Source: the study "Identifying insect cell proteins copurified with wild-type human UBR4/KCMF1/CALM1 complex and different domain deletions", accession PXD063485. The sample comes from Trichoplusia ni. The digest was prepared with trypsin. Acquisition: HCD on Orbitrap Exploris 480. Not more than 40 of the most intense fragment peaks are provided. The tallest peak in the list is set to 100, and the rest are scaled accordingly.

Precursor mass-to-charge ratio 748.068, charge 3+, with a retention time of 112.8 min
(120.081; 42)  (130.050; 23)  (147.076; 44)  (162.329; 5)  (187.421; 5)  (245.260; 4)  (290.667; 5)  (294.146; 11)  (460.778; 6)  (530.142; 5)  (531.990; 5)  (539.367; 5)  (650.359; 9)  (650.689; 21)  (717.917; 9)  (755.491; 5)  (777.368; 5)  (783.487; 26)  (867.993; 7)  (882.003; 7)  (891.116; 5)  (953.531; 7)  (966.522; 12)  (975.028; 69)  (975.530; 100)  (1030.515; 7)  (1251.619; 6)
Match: (+43.01)-LLRIPFHATWRQSLADFQ [35%]
Precursor neutral mass: 2241.182 Da
Assignments: 120.08 immonium F; 130.05 y1-NH3; 147.08 y1; 294.15 y2; 460.78 b7(2+); 539.37 b4; 717.92 b11(2+); 755.49 a6; 783.49 b6; 882.00 b14(2+); 966.52 b16-NH3(2+); 975.03 b16(2+); 975.53 b16(2+) isotope; 1251.62 y10